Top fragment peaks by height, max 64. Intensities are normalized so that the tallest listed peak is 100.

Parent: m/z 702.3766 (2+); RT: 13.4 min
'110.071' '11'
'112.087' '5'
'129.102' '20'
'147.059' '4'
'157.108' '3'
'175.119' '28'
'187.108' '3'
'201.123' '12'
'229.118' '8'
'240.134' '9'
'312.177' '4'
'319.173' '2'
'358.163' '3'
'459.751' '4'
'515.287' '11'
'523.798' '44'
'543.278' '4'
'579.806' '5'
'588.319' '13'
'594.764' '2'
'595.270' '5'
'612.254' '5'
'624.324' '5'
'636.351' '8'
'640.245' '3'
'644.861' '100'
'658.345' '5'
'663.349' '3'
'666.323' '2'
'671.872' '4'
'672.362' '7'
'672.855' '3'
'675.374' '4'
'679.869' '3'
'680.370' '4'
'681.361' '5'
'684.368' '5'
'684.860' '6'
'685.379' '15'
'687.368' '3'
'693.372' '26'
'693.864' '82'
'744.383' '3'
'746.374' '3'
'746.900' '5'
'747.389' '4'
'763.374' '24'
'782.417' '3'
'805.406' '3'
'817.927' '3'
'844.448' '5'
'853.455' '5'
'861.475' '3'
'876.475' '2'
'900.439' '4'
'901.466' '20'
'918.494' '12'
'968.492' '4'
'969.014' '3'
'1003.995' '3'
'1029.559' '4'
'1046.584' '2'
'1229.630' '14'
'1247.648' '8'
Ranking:
1) DLEKGSVCLQRR (very high, 99%)
Modified residues: none; Calculated monoisotopic mass: 1402.7351 Da; Explained intensity: 67%; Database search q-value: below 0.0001; Protein: Proline--tRNA ligase (proS, B2UL92); Measured neutral mass: 1402.739 Da; Residues the ladder does not order: S6-V7, C8-R11
Assigned peaks:
'110.071' '11' <unassigned>
'112.087' '5' <R-NH3 immonium>
'129.102' '20' <unassigned>
'147.059' '4' <unassigned>
'157.108' '3' <y1-H2O>
'175.119' '28' <y1>
'187.108' '3' <internal SV>
'201.123' '12' <a2>
'229.118' '8' <b2>
'240.134' '9' <unassigned>
'312.177' '4' <unassigned>
'319.173' '2' <unassigned>
'358.163' '3' <b3>
'459.751' '4' <y8^2>
'515.287' '11' <y9-NH3^2>
'523.798' '44' <y9^2>
'543.278' '4' <b5>
'579.806' '5' <y10-NH3^2>
'588.319' '13' <y10^2>
'594.764' '2' <unassigned>
'595.270' '5' <unassigned>
'612.254' '5' <unassigned>
'624.324' '5' <unassigned>
'636.351' '8' <y11-NH3^2>
'640.245' '3' <unassigned>
'644.861' '100' <y11^2>
'658.345' '5' <y5-NH3>
'663.349' '3' <unassigned>
'666.323' '2' <unassigned>
'671.872' '4' <unassigned>
'672.362' '7' <unassigned>
'672.855' '3' <unassigned>
'675.374' '4' <y5>
'679.869' '3' <unassigned>
'680.370' '4' <unassigned>
'681.361' '5' <unassigned>
'684.368' '5' <unassigned>
'684.860' '6' <unassigned>
'685.379' '15' <unassigned>
'687.368' '3' <unassigned>
'693.372' '26' <precursor-H2O^2>
'693.864' '82' <precursor-NH3^2>
'744.383' '3' <unassigned>
'746.374' '3' <unassigned>
'746.900' '5' <unassigned>
'747.389' '4' <unassigned>
'763.374' '24' <unassigned>
'782.417' '3' <unassigned>
'805.406' '3' <unassigned>
'817.927' '3' <unassigned>
'844.448' '5' <y7-NH3>
'853.455' '5' <unassigned>
'861.475' '3' <y7>
'876.475' '2' <unassigned>
'900.439' '4' <unassigned>
'901.466' '20' <y8-NH3>
'918.494' '12' <y8>
'968.492' '4' <unassigned>
'969.014' '3' <unassigned>
'1003.995' '3' <unassigned>
'1029.559' '4' <y9-NH3>
'1046.584' '2' <y9>
'1229.630' '14' <b11>
'1247.648' '8' <unassigned>

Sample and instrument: The sample originates from Akkermansia muciniphila ATCC BAA-835. The sample: strain: MucT (ATCC BAA-835); material: cells; medium: basal medium; treatment: vehicle control; time: 21 h. The enzyme used for digestion was trypsin. Note that the data were acquired on Orbitrap Exploris 480 with HCD fragmentation.